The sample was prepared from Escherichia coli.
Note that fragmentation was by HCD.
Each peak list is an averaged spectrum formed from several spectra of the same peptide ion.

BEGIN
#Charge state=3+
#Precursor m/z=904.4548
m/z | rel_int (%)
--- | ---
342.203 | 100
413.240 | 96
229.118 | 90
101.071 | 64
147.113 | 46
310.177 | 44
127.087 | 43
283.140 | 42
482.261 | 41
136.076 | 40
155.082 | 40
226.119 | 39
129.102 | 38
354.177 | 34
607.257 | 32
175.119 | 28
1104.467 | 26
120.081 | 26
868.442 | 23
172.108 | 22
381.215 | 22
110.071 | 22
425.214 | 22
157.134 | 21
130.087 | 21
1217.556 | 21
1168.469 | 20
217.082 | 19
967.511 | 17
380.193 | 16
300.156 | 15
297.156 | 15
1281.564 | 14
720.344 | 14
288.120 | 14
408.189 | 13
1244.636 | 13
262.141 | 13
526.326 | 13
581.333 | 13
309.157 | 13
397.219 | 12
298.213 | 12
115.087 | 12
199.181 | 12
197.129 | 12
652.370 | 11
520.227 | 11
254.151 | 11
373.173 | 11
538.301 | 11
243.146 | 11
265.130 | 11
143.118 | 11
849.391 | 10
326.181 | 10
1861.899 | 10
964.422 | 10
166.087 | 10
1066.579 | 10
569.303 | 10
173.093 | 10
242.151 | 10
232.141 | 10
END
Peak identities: 147.11 y1 +K, 310.18 y2 +Y, 381.22 y3 +A, 482.26 y4 +T, 581.33 y5 +V, 652.37 y6 +A, 868.44 y8 +SE, 967.51 y9 +V, 1066.58 y10 +V, 1861.90 y18, 155.08 b2 +GP, 283.14 b3 +Q, 354.18 b4 +A, 425.21 b5 +A, 538.30 b6 +L, 1244.64 b13, 129.10 y1-18, 130.09 y1-17, 265.13 b3-18, 408.19 b5-17, 127.09 a2, 326.18 a4, 397.22 a5, 288.12 SEA internal, 297.16 PQA internal, 300.16 EAV internal, 101.07 immonium Q, 136.08 immonium Y
Likeliest peptide: GPQAALAQISGLDANSEVVSEAVTAYK plus a sodium ion in place of a proton (+21.982 Da), site not determined, 0.99
From protein: Mannitol-1-phosphate 5-dehydrogenase (mtlD, P09424)
Protein positions: 353-379